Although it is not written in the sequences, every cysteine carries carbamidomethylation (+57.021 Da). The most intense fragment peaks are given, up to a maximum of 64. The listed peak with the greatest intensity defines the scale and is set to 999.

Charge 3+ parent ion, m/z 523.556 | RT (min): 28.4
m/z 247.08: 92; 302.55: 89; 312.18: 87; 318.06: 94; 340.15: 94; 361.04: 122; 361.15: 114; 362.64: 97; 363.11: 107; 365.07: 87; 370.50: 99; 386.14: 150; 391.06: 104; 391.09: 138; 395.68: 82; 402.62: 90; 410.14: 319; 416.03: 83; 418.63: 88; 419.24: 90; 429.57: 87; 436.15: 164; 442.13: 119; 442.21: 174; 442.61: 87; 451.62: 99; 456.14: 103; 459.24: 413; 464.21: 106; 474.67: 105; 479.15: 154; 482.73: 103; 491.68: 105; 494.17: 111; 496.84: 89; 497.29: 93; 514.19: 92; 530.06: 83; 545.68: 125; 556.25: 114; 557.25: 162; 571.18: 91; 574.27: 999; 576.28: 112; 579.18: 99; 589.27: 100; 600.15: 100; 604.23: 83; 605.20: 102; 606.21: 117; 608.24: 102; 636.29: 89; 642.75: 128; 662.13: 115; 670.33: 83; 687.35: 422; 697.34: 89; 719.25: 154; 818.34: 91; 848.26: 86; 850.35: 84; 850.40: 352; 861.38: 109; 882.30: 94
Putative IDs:
* NCW(+15.99)QNYLDFHR, probability 0.70
Peak annotations:
312.18  y2 +HR
459.24  y3 +F
574.27  y4 +D
687.35  y5 +L
850.40  y6 +Y
482.73  y7++ +N
605.20  b4
719.25  b5 +N
882.30  b6 +Y
442.21  y3-NH3
556.25  y4-H2O
557.25  y4-NH3
670.33  y5-NH3
247.08  a2
608.24  internal-W(+15.99)QNY

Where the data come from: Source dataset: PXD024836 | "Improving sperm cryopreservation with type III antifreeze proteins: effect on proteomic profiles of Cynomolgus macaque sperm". Sample conditions: organism: Macaca fascicularis; material: sperm. The enzyme used for digestion was trypsin. Acquired on timsTOF Pro.